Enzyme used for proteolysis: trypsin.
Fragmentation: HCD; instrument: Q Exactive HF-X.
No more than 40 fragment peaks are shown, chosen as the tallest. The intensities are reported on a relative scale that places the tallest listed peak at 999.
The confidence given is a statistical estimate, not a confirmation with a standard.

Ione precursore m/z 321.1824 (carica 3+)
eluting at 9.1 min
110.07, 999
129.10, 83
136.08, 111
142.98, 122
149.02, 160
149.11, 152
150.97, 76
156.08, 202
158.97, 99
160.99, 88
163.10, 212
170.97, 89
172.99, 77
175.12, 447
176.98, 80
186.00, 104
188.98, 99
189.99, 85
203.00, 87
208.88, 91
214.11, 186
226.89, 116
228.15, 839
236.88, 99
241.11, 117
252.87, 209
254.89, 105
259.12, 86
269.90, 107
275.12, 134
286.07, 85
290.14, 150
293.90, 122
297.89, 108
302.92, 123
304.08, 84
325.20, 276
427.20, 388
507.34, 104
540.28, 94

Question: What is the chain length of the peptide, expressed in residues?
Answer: A total of 8 residues.

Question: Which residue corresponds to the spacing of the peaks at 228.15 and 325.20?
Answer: The residue mass of proline (P) is 97.05, which matches the gap of 97.05.

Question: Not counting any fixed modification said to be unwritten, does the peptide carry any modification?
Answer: Modifications to report: none.

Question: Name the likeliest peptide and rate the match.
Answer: RAPPLHDR, 99%

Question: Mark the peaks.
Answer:
- y1, 175.12
- y2, 290.14
- y3, 427.20
- y3++, 214.11
- y4, 540.28
- b2, 228.15
- b3, 325.20
- b3++, 163.10
- imm H, 110.07

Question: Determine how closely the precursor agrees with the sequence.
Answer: The deviation from the calculated m/z of 321.1824 is 0.0 ppm.

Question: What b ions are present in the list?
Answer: b2 and b3.

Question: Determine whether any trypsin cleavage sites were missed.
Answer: Yes, 1: after R1.